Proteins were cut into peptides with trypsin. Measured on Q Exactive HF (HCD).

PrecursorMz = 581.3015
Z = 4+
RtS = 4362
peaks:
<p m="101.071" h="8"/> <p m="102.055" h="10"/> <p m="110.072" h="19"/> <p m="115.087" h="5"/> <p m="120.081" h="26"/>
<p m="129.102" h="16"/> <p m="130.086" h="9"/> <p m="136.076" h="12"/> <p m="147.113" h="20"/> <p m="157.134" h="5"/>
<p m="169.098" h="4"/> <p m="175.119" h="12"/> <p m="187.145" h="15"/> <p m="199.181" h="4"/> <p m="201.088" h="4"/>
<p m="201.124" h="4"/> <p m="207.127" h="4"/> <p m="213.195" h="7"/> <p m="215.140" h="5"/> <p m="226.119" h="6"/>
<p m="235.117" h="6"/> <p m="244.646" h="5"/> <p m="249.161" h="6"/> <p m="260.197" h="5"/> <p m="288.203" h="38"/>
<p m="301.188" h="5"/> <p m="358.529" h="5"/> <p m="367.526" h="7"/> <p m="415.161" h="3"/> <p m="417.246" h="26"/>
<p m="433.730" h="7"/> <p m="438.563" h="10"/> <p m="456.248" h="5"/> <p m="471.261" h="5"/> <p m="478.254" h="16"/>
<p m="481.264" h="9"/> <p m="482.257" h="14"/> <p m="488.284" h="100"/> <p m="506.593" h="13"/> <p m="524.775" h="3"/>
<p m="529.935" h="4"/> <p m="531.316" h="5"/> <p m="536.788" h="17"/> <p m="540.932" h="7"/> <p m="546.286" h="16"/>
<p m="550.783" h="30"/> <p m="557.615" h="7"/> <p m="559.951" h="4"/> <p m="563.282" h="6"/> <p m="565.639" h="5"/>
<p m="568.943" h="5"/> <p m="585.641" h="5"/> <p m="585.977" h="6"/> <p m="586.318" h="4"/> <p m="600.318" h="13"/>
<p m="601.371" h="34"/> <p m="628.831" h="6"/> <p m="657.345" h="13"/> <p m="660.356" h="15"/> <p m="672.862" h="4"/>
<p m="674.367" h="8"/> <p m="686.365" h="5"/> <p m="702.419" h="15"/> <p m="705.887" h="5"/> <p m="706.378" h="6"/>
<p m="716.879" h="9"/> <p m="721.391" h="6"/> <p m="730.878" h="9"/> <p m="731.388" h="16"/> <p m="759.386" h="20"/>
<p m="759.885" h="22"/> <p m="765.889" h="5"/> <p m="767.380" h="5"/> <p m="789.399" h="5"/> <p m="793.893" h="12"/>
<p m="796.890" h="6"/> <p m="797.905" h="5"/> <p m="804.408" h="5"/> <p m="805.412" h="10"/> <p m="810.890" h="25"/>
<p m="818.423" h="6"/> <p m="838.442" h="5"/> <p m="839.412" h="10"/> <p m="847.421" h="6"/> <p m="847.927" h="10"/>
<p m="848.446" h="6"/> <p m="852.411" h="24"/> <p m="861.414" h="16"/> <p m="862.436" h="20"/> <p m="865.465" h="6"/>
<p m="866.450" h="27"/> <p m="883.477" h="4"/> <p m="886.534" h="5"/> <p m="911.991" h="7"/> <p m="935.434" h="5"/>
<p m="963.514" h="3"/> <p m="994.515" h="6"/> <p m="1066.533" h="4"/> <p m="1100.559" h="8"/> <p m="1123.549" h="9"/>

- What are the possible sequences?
  * PQQQREVPHVGGFGCTLAELR	very high, 99%

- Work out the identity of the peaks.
  101.07 imm. Q; 102.06 imm. E; 110.07 imm. H; 120.08 imm. F; 175.12 y1; 187.15 int TL-CO; 201.09 int AE; 215.14 int TL; 226.12 b2; 235.12 int PH; 244.65 y4 2+; 288.20 y2; 301.19 y5 2+; 367.53 b9 3+; 417.25 y3; 433.73 b7 2+; 438.56 b12 3+; 471.26 y4-NH3; 482.26 b8 2+; 488.28 y4; 506.59 b14 3+; 524.78 y10-H2O 2+; 540.93 b15 3+; 550.78 b9 2+; 600.32 b10 2+; 601.37 y5; 628.83 b11 2+; 657.35 b12 2+; 702.42 y6; 730.88 b13 2+; 759.39 b14 2+; 759.89 b14 2+ iso1; 767.38 b6; 810.89 b15 2+; 848.45 b7-H2O; 852.41 b16-H2O 2+; 861.41 b16 2+; 862.44 y8; 866.45 b7; 963.51 b8; 1066.53 y10; 1100.56 b9; 1123.55 y11

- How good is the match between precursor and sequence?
  Calc. m/z 581.2997, error +3.0 ppm.

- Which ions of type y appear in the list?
  y1, y2, y3, y4, y5, y6, y8, y10 and y11.

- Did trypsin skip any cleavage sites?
  Cleavage was missed after R5, for a total of 1.